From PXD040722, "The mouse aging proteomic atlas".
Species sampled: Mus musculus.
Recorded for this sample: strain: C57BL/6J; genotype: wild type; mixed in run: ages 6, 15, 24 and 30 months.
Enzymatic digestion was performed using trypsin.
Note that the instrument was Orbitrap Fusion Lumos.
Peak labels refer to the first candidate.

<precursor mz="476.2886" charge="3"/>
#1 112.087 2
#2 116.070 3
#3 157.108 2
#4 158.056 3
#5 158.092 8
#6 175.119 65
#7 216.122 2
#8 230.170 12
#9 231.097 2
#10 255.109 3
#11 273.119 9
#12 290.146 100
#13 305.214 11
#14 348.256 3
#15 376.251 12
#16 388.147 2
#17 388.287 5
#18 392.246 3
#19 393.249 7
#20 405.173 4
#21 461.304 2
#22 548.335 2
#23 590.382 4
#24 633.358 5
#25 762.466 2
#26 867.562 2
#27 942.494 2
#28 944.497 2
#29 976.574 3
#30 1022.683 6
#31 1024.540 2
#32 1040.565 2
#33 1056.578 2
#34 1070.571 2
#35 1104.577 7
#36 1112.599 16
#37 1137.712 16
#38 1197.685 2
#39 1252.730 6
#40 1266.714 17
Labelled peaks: 112.087 R-NH3 immonium | 157.108 y1-H2O | 158.092 y1-NH3 | 175.119 y1 | 273.119 y2-NH3 | 290.146 y2 | 305.214 tag ion | 348.256 a1 | 376.251 b1 | 388.147 y3-NH3 | 405.173 y3 | 548.335 internal K(tmtpro)D | 590.382 b3 | 762.466 internal TLK(tmtpro)D | 1022.683 b4 | 1137.712 b5 | 1252.730 b6
Shortlist:
* (tmtpro)-ATLK(tmtpro)DDR 98%
Elemental formula: C49[13C]14H109N13[15N]4O19; Theoretical neutral mass: 1425.8437 Da; Precursor mass error: +0.2 ppm; Bond coverage: 5 of 6; Protein match: Myomesin 2 (Myom2, Q14BI5); Position in protein: 1200-1206; Observed mass: 1425.844 Da; Residues the ladder does not order: T2-L3